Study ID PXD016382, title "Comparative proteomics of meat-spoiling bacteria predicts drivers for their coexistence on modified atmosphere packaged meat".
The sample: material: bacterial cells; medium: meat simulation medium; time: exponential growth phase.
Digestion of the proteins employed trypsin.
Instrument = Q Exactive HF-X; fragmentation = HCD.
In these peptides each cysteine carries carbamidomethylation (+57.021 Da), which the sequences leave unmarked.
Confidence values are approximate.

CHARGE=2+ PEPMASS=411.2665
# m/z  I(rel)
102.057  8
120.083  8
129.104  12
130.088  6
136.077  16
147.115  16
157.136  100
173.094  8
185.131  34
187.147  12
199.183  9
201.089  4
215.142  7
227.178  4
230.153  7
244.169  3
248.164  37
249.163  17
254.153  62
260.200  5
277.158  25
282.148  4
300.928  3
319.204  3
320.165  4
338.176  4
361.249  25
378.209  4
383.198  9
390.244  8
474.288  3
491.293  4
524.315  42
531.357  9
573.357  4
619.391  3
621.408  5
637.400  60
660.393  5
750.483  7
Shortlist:
- ALIYLTK [99%]
Calculated monoisotopic mass: 820.5058 Da
Backbone bonds with an ion: 6 of 6
Protein: Small ribosomal subunit biogenesis GTPase RsgA (rsgA, A0AAW9K713)
Location: 110-116
Measured neutral mass: 820.518 Da
Fragment matches:
- y1, 147.115
- y2, 248.164
- y3, 361.249
- y4, 524.315
- y5, 637.400
- y5²⁺, 319.204
- y6, 750.483
- b2, 185.131
- y1-H2O, 129.104
- y1-NH3, 130.088
- y2-H2O, 230.153
- y5-H2O, 619.391
- a2, 157.136
- int LT-CO, 187.147
- int LI-CO, 199.183
- int LT, 215.142
- int LI, 227.178
- int IY-CO, 249.163
- int IY, 277.158
- int YLT, 378.209
- int LIY, 390.244
- int IYLT, 491.293
- immonium Y, 136.077